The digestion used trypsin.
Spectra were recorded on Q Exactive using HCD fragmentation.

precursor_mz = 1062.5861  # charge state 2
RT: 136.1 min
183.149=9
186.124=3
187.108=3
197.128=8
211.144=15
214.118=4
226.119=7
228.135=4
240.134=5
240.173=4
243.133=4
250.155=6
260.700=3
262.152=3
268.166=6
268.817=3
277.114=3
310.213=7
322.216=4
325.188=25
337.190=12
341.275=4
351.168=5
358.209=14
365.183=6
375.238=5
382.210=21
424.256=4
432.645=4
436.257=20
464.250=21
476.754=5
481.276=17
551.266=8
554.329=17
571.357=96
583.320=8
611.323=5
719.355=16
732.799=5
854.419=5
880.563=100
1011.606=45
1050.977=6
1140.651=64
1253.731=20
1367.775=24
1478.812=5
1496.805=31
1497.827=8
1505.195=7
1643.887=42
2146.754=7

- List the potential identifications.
  GPLNVFENIEMPLVPVLSR
Confidence: 0.99

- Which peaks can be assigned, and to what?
  y2: 262.15
y3: 375.24
y5: 571.36
y8: 880.56
y9: 1011.61
y10: 1140.65
y11: 1253.73
y12: 1367.78
y13: 1496.81
y14: 1643.89
b3: 268.17
b4: 382.21
b5: 481.28
y3-NH3: 358.21
y5-NH3: 554.33
y13-H2O: 1478.81
b3-H2O: 250.16
b4-NH3: 365.18
b5-NH3: 464.25
b6-NH3: 611.32
a3: 240.17
internal-PL-CO: 183.15
internal-NV-CO: 186.12
internal-VP: 197.13
internal-PL: 211.14
internal-NV: 214.12
internal-LN: 228.14
internal-IE: 243.13
internal-PLV: 310.21
internal-PLN: 325.19
internal-PLNV: 424.26

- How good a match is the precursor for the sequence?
  m/z (calc) = 1062.5797; error = +6.0 ppm.

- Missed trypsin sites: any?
  No, none.